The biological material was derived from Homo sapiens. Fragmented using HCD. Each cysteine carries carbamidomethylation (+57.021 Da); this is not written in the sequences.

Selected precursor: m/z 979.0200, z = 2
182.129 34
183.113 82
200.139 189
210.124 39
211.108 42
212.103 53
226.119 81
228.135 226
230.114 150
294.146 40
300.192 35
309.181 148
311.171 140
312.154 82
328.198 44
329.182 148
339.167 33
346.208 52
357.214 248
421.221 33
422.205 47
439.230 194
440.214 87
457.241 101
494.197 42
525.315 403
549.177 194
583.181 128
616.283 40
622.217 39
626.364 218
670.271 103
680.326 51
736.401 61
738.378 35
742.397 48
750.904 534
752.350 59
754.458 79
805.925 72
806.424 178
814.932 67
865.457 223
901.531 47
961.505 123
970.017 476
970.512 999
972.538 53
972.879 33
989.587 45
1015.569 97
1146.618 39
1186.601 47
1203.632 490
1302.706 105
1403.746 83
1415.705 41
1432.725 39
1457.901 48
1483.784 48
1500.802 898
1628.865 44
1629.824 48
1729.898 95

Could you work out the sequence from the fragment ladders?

Taking the precursor at m/z 979.0200 with its charge of 2+, we get a neutral mass of 1956.025 Da.

y ions: C-terminus first, starting mass water plus a proton (19.018):
y(n) 525.315: +506.297 = unidentified residues
y(n) 626.364: +101.049 = T
y(n) 754.458: +128.094 = K
y(n) 901.531: +147.073 = F
y(n) 1015.569: +114.038 = N
y(n) 1146.618: +131.049 = M
y(n) 1203.632: +57.014 = G
y(n) 1302.706: +99.074 = V
y(n) 1403.746: +101.040 = T
y(n) 1500.802: +97.056 = P
y(n) 1628.865: +128.063 = Q
y(n) 1729.898: +101.033 = T
End of the y ladder to MH+: 227.13 = a gap consistent with A + R, or L/I + N, or Q + V

Beginning at a proton (1.007), read the b ions from the N-terminus:
b2 228.135: +227.128 = a gap consistent with A + R, or L/I + N, or Q + V
b3 329.182: +101.047 = T
b4 457.241: +128.059 = Q
b(n) 1432.725: +975.484 = unidentified residues
From: last b ion; to: whole peptide (MH+ - H2O); difference: 506.30 = unidentified residues

Partial sequence: [227.128]TQPTVGMNFKT[506.297].

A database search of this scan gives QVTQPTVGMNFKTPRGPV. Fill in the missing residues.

227.128 Da is QV, whose residues add up to 227.127.
506.297 Da is PRGPV, whose residues add up to 506.297.
The whole peptide comes to 1956.025 Da, against 1956.025 measured.

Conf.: confident, 99%
Peak labels: y5 (525.315), y6 (626.364), y7 (754.458), y8 (901.531), y9 (1015.569), y10 (1146.618), y11 (1203.632), y12 (1302.706), y13 (1403.746), y14 (1500.802), y14++ (750.904), y15 (1628.865), y15++ (814.932), y16 (1729.898), y16++ (865.457), b2 (228.135), b3 (329.182), b4 (457.241), b13 (1432.725), y11-NH3 (1186.601), y14-NH3 (1483.784), y14-NH3++ (742.397), y15-H2O++ (805.925), y15-NH3++ (806.424), b2-H2O (210.124), b2-NH3 (211.108), b3-H2O (311.171), b3-NH3 (312.154), b4-H2O (439.230), b4-NH3 (440.214), b7-H2O (736.401), b13-NH3 (1415.705), a2 (200.139), prec-H2O++ (970.017), prec-NH3++ (970.512), TQ-H2O internal (212.103), QP internal (226.119), TQ internal (230.114)